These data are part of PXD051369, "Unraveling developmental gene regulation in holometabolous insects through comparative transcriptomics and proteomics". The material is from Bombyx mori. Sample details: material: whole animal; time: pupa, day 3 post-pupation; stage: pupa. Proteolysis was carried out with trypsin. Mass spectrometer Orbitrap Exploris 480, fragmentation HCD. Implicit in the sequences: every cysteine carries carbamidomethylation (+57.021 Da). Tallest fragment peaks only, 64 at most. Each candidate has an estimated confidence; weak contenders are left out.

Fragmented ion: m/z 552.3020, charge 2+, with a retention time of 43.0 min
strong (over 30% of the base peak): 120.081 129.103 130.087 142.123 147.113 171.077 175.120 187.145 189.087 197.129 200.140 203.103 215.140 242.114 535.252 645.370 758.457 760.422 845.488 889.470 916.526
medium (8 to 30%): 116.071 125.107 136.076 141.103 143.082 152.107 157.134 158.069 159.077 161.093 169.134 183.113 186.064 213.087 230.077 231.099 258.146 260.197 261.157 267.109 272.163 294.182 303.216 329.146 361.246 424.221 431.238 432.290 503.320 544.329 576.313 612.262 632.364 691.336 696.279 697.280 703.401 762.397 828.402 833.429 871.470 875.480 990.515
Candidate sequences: {"LTEGAEAATLK": "confident"}
Mods: none; Monoisotopic mass: 1102.5870 Da; Mass error: +2.2 ppm; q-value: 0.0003
Fragment assignments: 147.11 is y1, 260.20 is y2, 361.25 is y3, 503.32 is y5, 632.36 is y6, 703.40 is y7, 760.42 is y8, 889.47 is y9, 990.52 is y10, 215.14 is b2, 129.10 is y1-18, 130.09 is y1-17, 197.13 is b2-18, 187.15 is a2, 329.15 is int GAEA